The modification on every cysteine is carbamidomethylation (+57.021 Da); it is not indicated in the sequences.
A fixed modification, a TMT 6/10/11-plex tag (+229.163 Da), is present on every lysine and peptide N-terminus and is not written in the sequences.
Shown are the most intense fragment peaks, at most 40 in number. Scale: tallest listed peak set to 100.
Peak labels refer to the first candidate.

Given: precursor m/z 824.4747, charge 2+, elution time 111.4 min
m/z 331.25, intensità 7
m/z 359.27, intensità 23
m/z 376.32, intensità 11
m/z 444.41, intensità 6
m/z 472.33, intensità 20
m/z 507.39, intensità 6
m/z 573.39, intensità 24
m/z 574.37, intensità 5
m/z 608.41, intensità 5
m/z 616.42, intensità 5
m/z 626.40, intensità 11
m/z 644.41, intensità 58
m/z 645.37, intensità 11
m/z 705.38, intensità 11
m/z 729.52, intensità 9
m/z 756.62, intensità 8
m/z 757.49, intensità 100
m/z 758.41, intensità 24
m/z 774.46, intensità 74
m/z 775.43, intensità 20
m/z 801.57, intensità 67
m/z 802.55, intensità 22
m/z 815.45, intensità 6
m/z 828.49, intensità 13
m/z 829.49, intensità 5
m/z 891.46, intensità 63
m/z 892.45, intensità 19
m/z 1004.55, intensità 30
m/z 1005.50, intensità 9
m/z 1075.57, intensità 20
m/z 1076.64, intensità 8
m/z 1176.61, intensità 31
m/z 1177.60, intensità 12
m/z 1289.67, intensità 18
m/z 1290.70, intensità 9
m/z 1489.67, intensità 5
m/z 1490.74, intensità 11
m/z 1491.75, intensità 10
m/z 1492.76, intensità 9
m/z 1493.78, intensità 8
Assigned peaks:
- 376.32: y1 +K
- 507.39: y2 +M
- 608.41: y3 +T
- 891.46: y6 +APS[Formyl]
- 1004.55: y7 +L
- 1075.57: y8 +A
- 1176.61: y9 +T
- 1289.67: y10 +I
- 472.33: b2 +EI
- 573.39: b3 +T
- 644.41: b4 +A
- 757.49: b5 +L
- 828.49: b6 +A
- 705.38: y4-H2O
- 626.40: b4-H2O
- 331.25: a1
- 444.41: a2
- 616.42: a4
- 729.52: a5
- 359.27: b1 or y1-NH3
- 815.45: parent-H2O++
- 574.37: b3 isotope
- 645.37: b4 isotope
- 758.41: b5 isotope
- 829.49: b6 isotope
- 892.45: y6 isotope
- 1005.50: y7 isotope
- 1076.64: y8 isotope
- 1177.60: y9 isotope
- 1290.70: y10 isotope
Candidates:
1. EITALAPS[Formyl]TMK | 85%
2. EITALAPST[Formyl]MK | 5%
The doubt is over which residue is modified.
Elemental formula: C67[13C]8H128N14[15N]2O22S; Share of listed intensity explained: 71%; Backbone bonds with an ion: 9 of 10; Observed mass: 1646.935 Da; Order not fixed by the main ion series: P7-S8

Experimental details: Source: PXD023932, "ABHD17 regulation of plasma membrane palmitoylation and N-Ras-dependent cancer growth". The specimen is from Homo sapiens. The sample: strain: OCI-AML3; material: cells. The peptides result from digestion with trypsin. The fragments were produced by CID. Fragment masses are of low resolution, good to about 0.5 m/z.